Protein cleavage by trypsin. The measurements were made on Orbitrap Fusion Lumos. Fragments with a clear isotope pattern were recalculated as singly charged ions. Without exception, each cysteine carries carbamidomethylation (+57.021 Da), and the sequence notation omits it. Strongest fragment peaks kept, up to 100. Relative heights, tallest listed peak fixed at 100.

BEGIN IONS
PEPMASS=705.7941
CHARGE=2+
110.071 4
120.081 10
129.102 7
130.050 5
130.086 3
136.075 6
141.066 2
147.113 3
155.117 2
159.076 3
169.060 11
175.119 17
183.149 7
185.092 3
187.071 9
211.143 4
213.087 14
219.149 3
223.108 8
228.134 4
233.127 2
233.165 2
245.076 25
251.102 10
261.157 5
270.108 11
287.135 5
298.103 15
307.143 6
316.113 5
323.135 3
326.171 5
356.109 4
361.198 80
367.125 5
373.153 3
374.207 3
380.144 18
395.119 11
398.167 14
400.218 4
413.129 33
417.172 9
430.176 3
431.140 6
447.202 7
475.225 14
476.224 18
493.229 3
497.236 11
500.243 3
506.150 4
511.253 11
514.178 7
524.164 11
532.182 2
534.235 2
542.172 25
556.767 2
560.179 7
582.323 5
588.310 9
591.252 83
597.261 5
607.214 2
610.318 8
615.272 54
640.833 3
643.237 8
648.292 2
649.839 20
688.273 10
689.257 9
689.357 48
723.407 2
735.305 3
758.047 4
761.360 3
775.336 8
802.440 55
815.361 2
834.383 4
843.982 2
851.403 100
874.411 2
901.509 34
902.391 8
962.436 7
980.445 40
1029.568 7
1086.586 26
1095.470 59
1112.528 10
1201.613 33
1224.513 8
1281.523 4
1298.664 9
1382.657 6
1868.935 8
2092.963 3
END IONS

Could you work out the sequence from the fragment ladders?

The 2+ precursor at m/z 705.7941 corresponds to a neutral mass of 1409.574 Da.

The y ions, taken from the C-terminus, build up from water plus a proton (19.018):
y1 175.119: +156.101 = R
y2 361.198: +186.079 = W
y3 476.224: +115.026 = D
y4 591.252: +115.028 = D
y6 851.403: +260.151 = a gap that could be F + L/I
y7 980.445: +129.042 = E
y8 1095.470: +115.025 = D
y9 1224.513: +129.043 = E
Whole peptide (MH+) minus the last y ion: 186.07 = a gap that could be W, or A + D, or E + G

b ions: N-terminus first, starting mass one proton (1.007):
b ion 187.071: +186.064 = a gap that could be W, or A + D, or E + G
b ion 316.113: +129.042 = E
b ion 431.140: +115.027 = D
b ion 560.179: +129.039 = E

These singly charged ions give only part of the sequence: (186.064 Da)EDE(260.151 Da)DDWR.

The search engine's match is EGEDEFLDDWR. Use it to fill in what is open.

- EG: calculated 186.064, observed 186.064
- FL: calculated 260.152, observed 260.151
Calculated mass 1409.574 Da; observed 1409.574 Da.

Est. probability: 99%
Ions assigned: y1 at 175.119; y2 at 361.198; y3 at 476.224; y4 at 591.252; y6 at 851.403; y7 at 980.445; y8 at 1095.470; y9 at 1224.513; b2 at 187.071; b3 at 316.113; b4 at 431.140; b5 at 560.179; y6-NH3 at 834.383; y7-H2O at 962.436; b2-H2O at 169.060; b3-H2O at 298.103; b4-H2O at 413.129; b5-H2O at 542.172; a2 at 159.076; internal FL-CO at 233.165; internal ED at 245.076; internal FL at 261.157; imm(F) at 120.081